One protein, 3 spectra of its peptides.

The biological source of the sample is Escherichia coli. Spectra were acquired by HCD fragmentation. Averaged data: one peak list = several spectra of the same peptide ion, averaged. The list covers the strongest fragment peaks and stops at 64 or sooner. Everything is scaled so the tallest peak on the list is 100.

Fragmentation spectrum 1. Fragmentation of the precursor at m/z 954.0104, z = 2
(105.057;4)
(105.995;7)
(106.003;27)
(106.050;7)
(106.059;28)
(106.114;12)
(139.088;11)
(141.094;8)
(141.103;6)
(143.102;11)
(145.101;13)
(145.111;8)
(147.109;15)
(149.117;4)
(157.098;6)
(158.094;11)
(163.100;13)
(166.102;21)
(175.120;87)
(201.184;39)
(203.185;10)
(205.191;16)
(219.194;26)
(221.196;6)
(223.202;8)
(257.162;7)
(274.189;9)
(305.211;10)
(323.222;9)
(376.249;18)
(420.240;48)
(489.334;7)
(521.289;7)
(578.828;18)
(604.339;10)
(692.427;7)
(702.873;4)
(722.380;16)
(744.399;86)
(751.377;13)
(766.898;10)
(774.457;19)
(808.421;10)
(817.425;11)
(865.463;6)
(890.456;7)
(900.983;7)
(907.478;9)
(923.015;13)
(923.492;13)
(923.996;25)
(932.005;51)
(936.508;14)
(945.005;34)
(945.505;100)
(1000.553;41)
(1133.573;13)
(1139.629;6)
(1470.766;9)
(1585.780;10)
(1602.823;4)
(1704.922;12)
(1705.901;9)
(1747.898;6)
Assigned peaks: y1 +R (175.120), y2 +V (274.189), y6 (604.339), y8 +AV (774.457), y10 +PE (1000.553), y11++ +R (578.828), y14++ +TTE (744.399), b1 +(+304.21)-D (420.240), b2 +T (521.289), b4 +TE (751.377), b5 +R (907.478), b7 +PE (1133.573), b10++ +AVT (702.873), b12++ +AG (766.898), b13++ +T (817.425), y1-NH3 (158.094), y2-NH3 (257.162), y11-NH3 (1139.629), y14-NH3 (1470.766), b5-NH3 (890.456), b13-H2O++ (808.421), parent-H2O++ (945.005), parent-NH3++ (945.505), cleaved tag (305.211)
What it could be: {"(+304.21)-DTTERPEAVTAGTVR": "99%"}

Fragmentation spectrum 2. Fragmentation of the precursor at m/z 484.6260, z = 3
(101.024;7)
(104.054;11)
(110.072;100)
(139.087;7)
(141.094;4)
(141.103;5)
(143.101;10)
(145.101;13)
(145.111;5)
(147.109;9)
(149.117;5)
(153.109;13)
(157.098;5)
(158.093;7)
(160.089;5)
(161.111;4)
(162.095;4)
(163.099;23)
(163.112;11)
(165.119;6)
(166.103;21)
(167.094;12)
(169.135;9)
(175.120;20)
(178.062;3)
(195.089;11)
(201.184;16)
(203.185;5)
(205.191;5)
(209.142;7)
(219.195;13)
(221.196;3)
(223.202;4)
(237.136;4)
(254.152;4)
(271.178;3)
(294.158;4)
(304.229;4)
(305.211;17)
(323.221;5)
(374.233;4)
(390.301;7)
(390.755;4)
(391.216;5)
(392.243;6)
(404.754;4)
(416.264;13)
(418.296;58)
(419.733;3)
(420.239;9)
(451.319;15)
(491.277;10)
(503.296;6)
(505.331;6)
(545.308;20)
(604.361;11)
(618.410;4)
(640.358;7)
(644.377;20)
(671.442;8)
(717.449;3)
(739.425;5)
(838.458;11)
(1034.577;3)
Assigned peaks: y1 +R (175.120), y4 +AGL (416.264), y5 +E (545.308), y6 +V (644.377), y8 +GH (838.458), y8++ (419.733), y10 +PV (1034.577), b1 +(+304.21)-I (418.296), b4 +PVG (671.442), b5++ +H (404.754), y1-NH3 (158.093), y2-NH3 (271.178), a1 (390.301), internal VG (157.098), internal GH-CO (167.094), internal GH (195.089), internal HV-CO (209.142), internal HV (237.136), internal PVG (254.152), internal VGH (294.158), internal PVGH (391.216), imm. H (110.072), cleaved tag (305.211)
What it could be: {"(+304.21)-IPVGHVEAGLR": "99%"}

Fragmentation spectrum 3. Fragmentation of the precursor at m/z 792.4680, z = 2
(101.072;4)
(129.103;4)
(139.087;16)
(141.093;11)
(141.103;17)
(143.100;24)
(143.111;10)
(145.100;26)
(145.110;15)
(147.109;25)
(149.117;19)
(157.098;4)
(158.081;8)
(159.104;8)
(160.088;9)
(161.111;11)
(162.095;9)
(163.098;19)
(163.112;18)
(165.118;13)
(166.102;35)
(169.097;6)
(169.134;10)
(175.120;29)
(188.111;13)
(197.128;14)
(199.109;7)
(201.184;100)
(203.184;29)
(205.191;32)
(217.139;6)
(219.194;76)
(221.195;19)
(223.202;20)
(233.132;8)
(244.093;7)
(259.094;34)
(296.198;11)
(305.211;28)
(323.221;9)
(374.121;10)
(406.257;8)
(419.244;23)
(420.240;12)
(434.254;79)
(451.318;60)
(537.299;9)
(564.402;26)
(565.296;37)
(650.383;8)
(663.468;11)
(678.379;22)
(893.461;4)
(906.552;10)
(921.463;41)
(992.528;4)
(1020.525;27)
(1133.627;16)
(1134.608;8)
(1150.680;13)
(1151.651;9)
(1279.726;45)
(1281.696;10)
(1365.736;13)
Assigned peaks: y1 +K(+304.21) (451.318), y2 +L (564.402), y3 +V (663.468), y5 +DQ (906.552), y7 +ML (1150.680), b1 +(+304.21)-E (434.254), b2 +M (565.296), b3 +L (678.379), b5 +DQ (921.463), b6 +V (1020.525), b7 +L (1133.627), a1 (406.257), a2 (537.299), a3 (650.383), a5 (893.461), a6 (992.528), imm. Q (101.072), cleaved tag (305.211)
What it could be: {"(+304.21)-EMLDQVLK(+304.21)": "99%"}

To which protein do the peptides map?
UDP-N-acetylglucosamine 2-epimerase (wecB, P27828).

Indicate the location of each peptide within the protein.
EMLDQVLK (41-48), IPVGHVEAGLR (111-121), DTTERPEAVTAGTVR (309-323).

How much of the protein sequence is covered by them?
The covered part amounts to 34 of 376 residues (9%).